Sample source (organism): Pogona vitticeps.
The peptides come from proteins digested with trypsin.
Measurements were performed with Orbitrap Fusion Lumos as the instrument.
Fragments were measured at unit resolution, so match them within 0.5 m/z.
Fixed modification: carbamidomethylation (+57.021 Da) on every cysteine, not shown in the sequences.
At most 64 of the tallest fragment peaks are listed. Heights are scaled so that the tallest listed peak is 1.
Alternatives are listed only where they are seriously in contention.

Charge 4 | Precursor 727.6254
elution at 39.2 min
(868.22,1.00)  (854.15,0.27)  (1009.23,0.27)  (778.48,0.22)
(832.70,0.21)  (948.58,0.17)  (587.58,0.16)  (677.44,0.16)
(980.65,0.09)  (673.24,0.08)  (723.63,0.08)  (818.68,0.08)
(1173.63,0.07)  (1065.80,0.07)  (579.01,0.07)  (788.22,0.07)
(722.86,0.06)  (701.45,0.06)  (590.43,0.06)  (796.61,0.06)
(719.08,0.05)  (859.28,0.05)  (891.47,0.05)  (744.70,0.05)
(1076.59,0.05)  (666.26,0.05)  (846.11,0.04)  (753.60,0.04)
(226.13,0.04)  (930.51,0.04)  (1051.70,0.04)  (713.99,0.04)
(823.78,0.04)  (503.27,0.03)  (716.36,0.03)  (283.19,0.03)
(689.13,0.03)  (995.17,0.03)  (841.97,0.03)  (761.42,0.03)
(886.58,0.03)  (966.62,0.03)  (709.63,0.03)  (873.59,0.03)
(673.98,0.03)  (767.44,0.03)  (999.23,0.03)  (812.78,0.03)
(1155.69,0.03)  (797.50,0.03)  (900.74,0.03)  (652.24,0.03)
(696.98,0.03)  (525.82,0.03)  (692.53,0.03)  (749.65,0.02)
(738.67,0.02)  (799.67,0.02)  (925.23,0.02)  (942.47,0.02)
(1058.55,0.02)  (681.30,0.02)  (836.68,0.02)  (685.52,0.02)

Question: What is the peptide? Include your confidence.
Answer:
1. TNRAQPQAPRQQESAAPQGLTSSTLNR (99%)

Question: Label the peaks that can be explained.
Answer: 503.27 y4; 587.58 y11^2; 590.43 y5; 673.24 b19^3; 677.44 y6; 753.60 b13^2; 761.42 y7-NH3; 778.48 y7; 832.70 b15^2; 868.22 b16^2; 873.59 y8-H2O; 891.47 y8; 948.58 y9; 980.65 b18^2; 1009.23 b19^2; 1065.80 b20^2; 1076.59 y10; 1155.69 y11-H2O; 1173.63 y11

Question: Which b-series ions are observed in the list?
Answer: b13, b15, b16, b18, b19 and b20.

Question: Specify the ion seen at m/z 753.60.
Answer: The ion observed at m/z 753.60 is b13^2. It represents the first 13 residues (TNRAQPQAPRQQE), charge 2+.

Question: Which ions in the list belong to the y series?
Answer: y4, y5, y6, y7, y8, y9, y10 and y11.